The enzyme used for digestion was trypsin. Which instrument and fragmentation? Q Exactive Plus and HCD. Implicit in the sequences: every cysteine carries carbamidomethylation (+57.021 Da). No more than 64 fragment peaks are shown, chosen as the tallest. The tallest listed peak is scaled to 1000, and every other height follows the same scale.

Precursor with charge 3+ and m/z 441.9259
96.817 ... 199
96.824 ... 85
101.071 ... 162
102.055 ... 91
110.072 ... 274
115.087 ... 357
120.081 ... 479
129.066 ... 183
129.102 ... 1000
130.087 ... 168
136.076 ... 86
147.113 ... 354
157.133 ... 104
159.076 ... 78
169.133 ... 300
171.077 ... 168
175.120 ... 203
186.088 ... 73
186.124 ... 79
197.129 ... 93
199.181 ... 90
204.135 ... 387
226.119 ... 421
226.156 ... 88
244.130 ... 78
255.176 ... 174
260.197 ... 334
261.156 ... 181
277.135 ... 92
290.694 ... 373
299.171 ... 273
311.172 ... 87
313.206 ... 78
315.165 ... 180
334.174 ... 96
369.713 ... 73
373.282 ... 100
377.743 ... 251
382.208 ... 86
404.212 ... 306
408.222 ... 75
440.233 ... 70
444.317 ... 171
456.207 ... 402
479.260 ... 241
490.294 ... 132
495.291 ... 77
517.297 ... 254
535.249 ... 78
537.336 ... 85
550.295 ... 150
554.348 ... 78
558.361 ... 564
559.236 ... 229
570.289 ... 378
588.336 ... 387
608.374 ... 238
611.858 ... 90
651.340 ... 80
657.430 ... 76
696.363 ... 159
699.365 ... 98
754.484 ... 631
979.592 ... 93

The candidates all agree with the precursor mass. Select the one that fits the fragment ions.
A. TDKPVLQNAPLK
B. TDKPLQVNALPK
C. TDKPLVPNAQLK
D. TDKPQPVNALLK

Candidate D. The matched b and y ions number 6 for A, 5 for B, 6 for C and 13 for D.

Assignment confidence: confident
Peak annotations: 101.071 (imm. Q) | 129.102 (y1-H2O) | 130.087 (y1-NH3) | 147.113 (y1) | 260.197 (y2) | 277.135 (b5-NH3++) | 299.171 (internal NAL) | 311.172 (internal PVN) | 334.174 (b6++) | 373.282 (y3) | 377.743 (y7++) | 382.208 (internal PVNA) | 444.317 (y4) | 495.291 (internal PVNAL) | 554.348 (y10++) | 558.361 (y5) | 570.289 (b5) | 611.858 (y11++) | 657.430 (y6) | 754.484 (y7) | 979.592 (y9)
Likely interfering peptide: TPKPIAQALAEGK, charge 3, m/z 441.93; its peaks: 204.135 (y2) | 404.212 (y4) | 517.297 (y5) | 537.336 (b5) | 588.336 (y6) | 608.374 (b6)